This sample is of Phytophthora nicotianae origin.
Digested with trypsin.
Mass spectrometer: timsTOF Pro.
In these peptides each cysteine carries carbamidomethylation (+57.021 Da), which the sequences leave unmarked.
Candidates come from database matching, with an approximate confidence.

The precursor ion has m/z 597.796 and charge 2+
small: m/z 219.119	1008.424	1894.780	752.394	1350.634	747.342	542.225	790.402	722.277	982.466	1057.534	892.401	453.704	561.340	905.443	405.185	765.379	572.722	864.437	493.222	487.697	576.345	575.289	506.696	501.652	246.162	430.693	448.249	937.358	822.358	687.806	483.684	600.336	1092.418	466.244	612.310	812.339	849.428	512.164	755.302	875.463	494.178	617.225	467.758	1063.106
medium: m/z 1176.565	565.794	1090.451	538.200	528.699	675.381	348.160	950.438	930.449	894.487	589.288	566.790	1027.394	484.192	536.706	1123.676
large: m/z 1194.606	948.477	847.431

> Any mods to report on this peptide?
Yes. Modification entry: oxidation on M1.

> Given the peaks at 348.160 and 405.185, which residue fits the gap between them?
Taking the difference yields 57.025, in agreement with glycine (G), residue mass 57.021.

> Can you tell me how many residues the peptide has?
11 amino acid residues.

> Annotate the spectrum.
219.12	a(2)
348.16	b(3)
405.19	b(4)
448.25	y(4)
561.34	y(5)
565.79	parent-CH4SO++
589.29	parent-NH3++
617.23	b(6)-NH3
675.38	y(6)
747.34	b(7)
790.40	y(7)
847.43	y(8)
930.45	y(9)-H2O
948.48	y(9)

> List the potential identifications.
{"M(ox)VTGDNITTAR": "near certain"}

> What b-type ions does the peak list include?
b3, b4 and b7.

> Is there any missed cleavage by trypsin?
No missed sites.

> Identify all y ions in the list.
y4, y5, y6, y7, y8 and y9.

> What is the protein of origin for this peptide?
Calcium-transporting ATPase (AM587_10009303, W2JB51), residues 644 to 654 (not unique: other genes encoding it, 8).